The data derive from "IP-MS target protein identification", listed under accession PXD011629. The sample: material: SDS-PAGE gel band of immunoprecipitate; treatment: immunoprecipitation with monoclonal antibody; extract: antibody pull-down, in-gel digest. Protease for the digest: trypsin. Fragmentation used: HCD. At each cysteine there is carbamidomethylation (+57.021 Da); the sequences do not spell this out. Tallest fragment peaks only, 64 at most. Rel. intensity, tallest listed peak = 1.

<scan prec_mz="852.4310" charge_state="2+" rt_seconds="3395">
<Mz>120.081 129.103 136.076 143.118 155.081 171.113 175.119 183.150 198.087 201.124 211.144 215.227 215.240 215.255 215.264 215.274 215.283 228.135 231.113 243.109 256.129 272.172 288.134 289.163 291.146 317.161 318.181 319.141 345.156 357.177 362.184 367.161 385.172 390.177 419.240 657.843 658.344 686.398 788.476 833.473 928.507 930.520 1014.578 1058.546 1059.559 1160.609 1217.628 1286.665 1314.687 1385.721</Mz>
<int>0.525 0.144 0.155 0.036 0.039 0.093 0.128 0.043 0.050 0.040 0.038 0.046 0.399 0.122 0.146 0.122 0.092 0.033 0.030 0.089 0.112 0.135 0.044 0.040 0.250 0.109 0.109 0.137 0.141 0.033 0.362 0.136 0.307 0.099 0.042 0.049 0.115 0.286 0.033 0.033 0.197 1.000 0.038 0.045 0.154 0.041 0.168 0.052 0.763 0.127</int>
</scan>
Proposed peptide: GGGFAPGTEPFPGLFPR (firm)
Modified residues: none
Explained intensity: 66%
Bonds covered: 11 of 16
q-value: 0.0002
Source protein: B-cell lymphoma/leukemia 11B (BCL11B, Q9C0K0)
Location: 655-671
Residues the ladder does not order: G1-F4, P12-L14
What each peak is:
ion	m/z
Imm-F	120.081
internal GL-CO	143.118
internal PG	155.081
internal GL	171.113
y1	175.119
internal PGT	256.129
y2	272.172
a4	291.146
internal GLF	318.181
b4	319.141
a5	362.184
internal PGTE	385.172
b5	390.177
y3	419.240
y12++	657.843
y6	686.398
y7	833.473
y8	930.520
y9	1059.559
y10	1160.609
y11	1217.628
y12	1314.687
y13	1385.721